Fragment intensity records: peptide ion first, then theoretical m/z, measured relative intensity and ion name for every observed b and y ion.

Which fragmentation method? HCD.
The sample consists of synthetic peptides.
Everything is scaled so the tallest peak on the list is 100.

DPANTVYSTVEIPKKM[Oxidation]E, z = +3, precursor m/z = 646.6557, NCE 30
BEGIN PEAKS
1340.677 <8%> = y11
1177.613 <10%> = y10
1090.581 <6%> = y9
989.534 <8%> = y8
949.426 <3%> = b9
890.465 <18%> = y7
863.440 <14%> = y15++
848.378 <3%> = b8
827.921 <17%> = y14++
770.900 <19%> = y13++
761.423 <15%> = y6
720.376 <20%> = y12++
670.842 <39%> = y11++
648.339 <100%> = y5
598.283 <13%> = b6
589.310 <12%> = y10++
551.286 <4%> = y4
545.794 <7%> = y9++
499.215 <13%> = b5
495.270 <4%> = y8++
445.736 <3%> = y7++
423.191 <10%> = y3
398.167 <14%> = b4
381.215 <6%> = y6++
324.673 <14%> = y5++
295.096 <8%> = y2
284.124 <37%> = b3
213.087 <46%> = b2
148.060 <17%> = y1
END PEAKS

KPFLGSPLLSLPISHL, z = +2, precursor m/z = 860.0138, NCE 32
BEGIN PEAKS
1590.925 <5%> = y15
1493.873 <9%> = y14
1450.867 <18%> = b14
1363.835 <19%> = b13
1346.804 <15%> = y13
1250.751 <4%> = b12
1233.720 <29%> = y12
1176.699 <10%> = y11
1153.698 <48%> = b11
1089.667 <36%> = y10
1040.614 <15%> = b10
992.614 <2%> = y9
953.582 <13%> = b9
879.530 <8%> = y8
840.498 <9%> = b8
795.966 <11%> = y15++
794.466 <12%> = b15++
766.446 <20%> = y7
747.440 <1%> = y14++
682.421 <1%> = b13++
679.414 <13%> = y6
630.361 <29%> = b6
625.879 <3%> = b12++
577.353 <3%> = b11++
566.330 <100%> = y5
545.337 <1%> = y10++
543.329 <12%> = b5
520.811 <3%> = b10++
486.307 <25%> = b4
469.277 <5%> = y4
373.223 <15%> = b3
356.193 <58%> = y3
269.161 <69%> = y2
226.155 <23%> = b2
END PEAKS

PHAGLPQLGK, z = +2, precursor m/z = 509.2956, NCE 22
BEGIN PEAKS
920.531 <5%> = y9
871.478 <4%> = b9
814.457 <7%> = b8
783.472 <91%> = y8
712.435 <30%> = y7
701.373 <5%> = b7
542.330 <24%> = y5
476.262 <23%> = b5
460.769 <82%> = y9++
436.243 <3%> = b9++
351.190 <2%> = b7++
317.218 <6%> = y3
306.156 <12%> = b3
235.119 <100%> = b2
204.134 <11%> = y2
147.113 <5%> = y1
END PEAKS

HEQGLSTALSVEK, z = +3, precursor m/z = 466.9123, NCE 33
BEGIN PEAKS
834.457 <16%> = y8
824.390 <4%> = b8
753.353 <4%> = b7
747.425 <19%> = y7
652.305 <9%> = b6
646.377 <40%> = y6
575.340 <51%> = y5
565.273 <38%> = b5
469.241 <2%> = b9++
462.256 <57%> = y4
452.189 <100%> = b4
395.167 <12%> = b3
375.224 <19%> = y3
326.656 <7%> = b6++
283.140 <5%> = b5++
276.155 <27%> = y2
267.109 <24%> = b2
226.598 <3%> = b4++
198.087 <4%> = b3++
147.113 <32%> = y1
END PEAKS

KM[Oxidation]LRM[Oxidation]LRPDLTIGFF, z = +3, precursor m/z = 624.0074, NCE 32
BEGIN PEAKS
852.968 <36%> = b14++
779.434 <100%> = b13++
750.923 <15%> = b12++
694.381 <34%> = b11++
643.857 <6%> = b10++
587.315 <14%> = b9++
481.275 <3%> = b7++
370.176 <2%> = y3
313.155 <19%> = y2
166.086 <79%> = y1
END PEAKS

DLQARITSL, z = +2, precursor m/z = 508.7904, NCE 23
BEGIN PEAKS
885.479 <30%> = b8
798.447 <70%> = b7
788.462 <100%> = y7
697.399 <27%> = b6
660.404 <85%> = y6
589.367 <17%> = y5
584.315 <14%> = b5
451.277 <5%> = y8++
443.243 <12%> = b8++
433.266 <4%> = y4
428.214 <4%> = b4
399.727 <9%> = b7++
394.735 <40%> = y7++
357.177 <19%> = b3
349.203 <2%> = b6++
320.182 <16%> = y3
229.118 <40%> = b2
219.134 <62%> = y2
132.102 <25%> = y1
END PEAKS

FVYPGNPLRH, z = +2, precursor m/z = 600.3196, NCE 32
BEGIN PEAKS
1052.564 <1%> = y9
1044.562 <2%> = b9
953.495 <32%> = y8
790.432 <100%> = y7
693.379 <16%> = y6
636.358 <7%> = y5
526.785 <1%> = y9++
522.315 <19%> = y4
507.260 <1%> = b4
477.251 <30%> = y8++
425.262 <1%> = y3
410.207 <3%> = b3
395.720 <51%> = y7++
347.193 <2%> = y6++
318.682 <1%> = y5++
312.178 <2%> = y2
247.144 <44%> = b2
156.077 <9%> = y1
END PEAKS

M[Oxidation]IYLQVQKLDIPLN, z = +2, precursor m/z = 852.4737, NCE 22
BEGIN PEAKS
1443.821 <2%> = y12
1361.750 <74%> = b11
1280.757 <2%> = y11
1248.666 <7%> = b10
1167.673 <4%> = y10
1133.639 <2%> = b9
1039.615 <3%> = y9
1020.555 <2%> = b8
940.546 <4%> = y8
892.460 <3%> = b7
812.488 <2%> = y7
786.447 <4%> = b13++
764.401 <6%> = b6
729.905 <9%> = b12++
684.393 <1%> = y6
681.378 <6%> = b11++
665.333 <4%> = b5
624.836 <11%> = b10++
537.274 <3%> = b4
456.282 <5%> = y4
424.190 <5%> = b3
343.198 <100%> = y3
261.127 <4%> = b2
246.145 <1%> = y2
END PEAKS

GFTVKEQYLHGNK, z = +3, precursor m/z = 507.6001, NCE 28
BEGIN PEAKS
1116.580 <2%> = y9
1066.557 <1%> = b9
988.485 <5%> = y8
953.473 <4%> = b8
859.442 <2%> = y7
790.409 <4%> = b7
732.386 <2%> = y12++
731.383 <5%> = y6
687.844 <5%> = b12++
662.351 <4%> = b6
658.852 <100%> = y11++
630.822 <1%> = b11++
608.328 <30%> = y10++
602.311 <3%> = b10++
568.320 <9%> = y5
558.793 <35%> = y9++
533.782 <1%> = b9++
494.746 <5%> = y8++
477.240 <2%> = b8++
455.236 <23%> = y4
430.225 <2%> = y7++
405.213 <2%> = b4
395.708 <1%> = b7++
366.195 <2%> = y6++
318.177 <11%> = y3
306.145 <10%> = b3
284.664 <3%> = y5++
261.156 <2%> = y2
228.122 <7%> = y4++
205.097 <21%> = b2
147.113 <4%> = y1
131.081 <1%> = y2++
END PEAKS

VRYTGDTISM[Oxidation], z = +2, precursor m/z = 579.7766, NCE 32
BEGIN PEAKS
1059.478 <1%> = y9
993.500 <13%> = b9
906.468 <35%> = b8
793.384 <47%> = b7
740.313 <1%> = y7
692.336 <39%> = b6
577.309 <2%> = b5
520.288 <2%> = b4
497.254 <2%> = b9++
467.217 <1%> = y4
453.738 <1%> = b8++
419.240 <1%> = b3
397.196 <4%> = b7++
366.169 <2%> = y3
346.672 <1%> = b6++
256.177 <3%> = b2
253.085 <100%> = y2
166.053 <56%> = y1
END PEAKS

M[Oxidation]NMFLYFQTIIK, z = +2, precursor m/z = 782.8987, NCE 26
BEGIN PEAKS
1417.755 <7%> = y11
1303.712 <34%> = y10
1172.671 <99%> = y9
1025.603 <94%> = y8
912.519 <100%> = y7
816.342 <8%> = b6
749.456 <52%> = y6
653.279 <40%> = b5
602.387 <15%> = y5
540.195 <28%> = b4
474.329 <16%> = y4
393.126 <93%> = b3
373.281 <4%> = y3
262.086 <97%> = b2
260.197 <48%> = y2
147.113 <43%> = y1
END PEAKS

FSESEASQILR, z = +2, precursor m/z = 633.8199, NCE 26
BEGIN PEAKS
1119.564 <29%> = y10
1092.521 <3%> = b10
1032.532 <58%> = y9
979.437 <3%> = b9
903.489 <100%> = y8
866.353 <2%> = b8
816.457 <45%> = y7
738.294 <2%> = b7
687.415 <86%> = y6
651.262 <6%> = b6
616.378 <60%> = y5
580.225 <9%> = b5
560.286 <8%> = y10++
529.346 <17%> = y4
516.770 <8%> = y9++
452.248 <3%> = y8++
451.182 <10%> = b4
408.732 <1%> = y7++
401.287 <16%> = y3
364.150 <13%> = b3
288.203 <20%> = y2
235.108 <38%> = b2
175.119 <19%> = y1
END PEAKS

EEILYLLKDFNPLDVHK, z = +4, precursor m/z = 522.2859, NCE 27
BEGIN PEAKS
1264.682 <2%> = b10
1212.637 <2%> = y10
1117.614 <3%> = b9
1084.542 <4%> = y9
969.515 <2%> = y8
874.492 <2%> = b7
857.980 <17%> = y14++
822.447 <3%> = y7
801.438 <95%> = y13++
761.408 <3%> = b6
738.393 <1%> = b12++
719.906 <92%> = y12++
708.404 <53%> = y6
689.866 <9%> = b11++
663.364 <57%> = y11++
648.324 <3%> = b5
632.845 <2%> = b10++
611.351 <14%> = y5
610.017 <33%> = y15+++
606.822 <27%> = y10++
572.322 <100%> = y14+++
559.311 <1%> = b9++
542.775 <5%> = y9++
534.628 <100%> = y13+++
498.267 <94%> = y4
485.261 <8%> = y8++
485.261 <8%> = b4
480.273 <46%> = y12+++
442.579 <7%> = y11+++
411.727 <3%> = y7++
404.884 <3%> = y10+++
383.240 <15%> = y3
372.177 <5%> = b3
354.706 <66%> = y6++
284.172 <12%> = y2
259.092 <13%> = b2
192.124 <2%> = y3++
147.113 <6%> = y1
END PEAKS